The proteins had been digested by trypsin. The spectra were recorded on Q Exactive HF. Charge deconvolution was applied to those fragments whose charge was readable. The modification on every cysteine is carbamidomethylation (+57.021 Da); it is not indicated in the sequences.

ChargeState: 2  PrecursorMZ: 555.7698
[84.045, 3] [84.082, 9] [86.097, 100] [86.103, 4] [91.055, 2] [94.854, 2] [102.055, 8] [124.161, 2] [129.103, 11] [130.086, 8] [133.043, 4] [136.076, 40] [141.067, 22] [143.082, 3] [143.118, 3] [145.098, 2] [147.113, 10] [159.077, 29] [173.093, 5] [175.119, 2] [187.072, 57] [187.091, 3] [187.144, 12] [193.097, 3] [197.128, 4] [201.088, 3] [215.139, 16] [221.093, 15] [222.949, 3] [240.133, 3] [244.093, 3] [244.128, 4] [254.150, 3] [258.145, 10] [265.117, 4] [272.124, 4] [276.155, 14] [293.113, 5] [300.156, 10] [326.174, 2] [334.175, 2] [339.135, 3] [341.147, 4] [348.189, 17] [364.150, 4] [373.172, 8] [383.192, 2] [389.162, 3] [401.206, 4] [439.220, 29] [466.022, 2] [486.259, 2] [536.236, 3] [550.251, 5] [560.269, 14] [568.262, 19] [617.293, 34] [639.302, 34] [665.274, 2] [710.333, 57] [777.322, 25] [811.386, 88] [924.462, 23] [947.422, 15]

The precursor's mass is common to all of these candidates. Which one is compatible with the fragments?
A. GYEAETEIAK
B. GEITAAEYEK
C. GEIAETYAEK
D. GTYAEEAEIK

The answer is B.

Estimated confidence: 0.99
Ions assigned: 86.097 L/I immonium, 811.386 y7, 187.072 b2, 710.333 y6, 136.076 Y immonium, 639.302 y5, 159.077 a2, 439.220 y3, 924.462 y8, 568.262 y4, 215.139 int(IT), 276.155 y2, 187.144 int(IT-CO), 129.103 y1-H2O, 147.113 y1, 300.156 b3, 258.145 y2-H2O, 84.082 K-NH3 immonium, 102.055 E immonium, 373.172 int(TAAE), 130.086 y1-NH3, 550.251 y4-H2O, 293.113 int(EY), 173.093 int(TA), 265.117 int(EY-CO), 197.128 int(IT-H2O), 272.124 int(AAE), 244.128 int(TAA), 364.150 int(AEY), 401.206 b4, 143.082 int(AA), 201.088 int(AE), 84.045 E-H2O immonium, 383.192 b4-H2O, 145.098 int(TA-CO)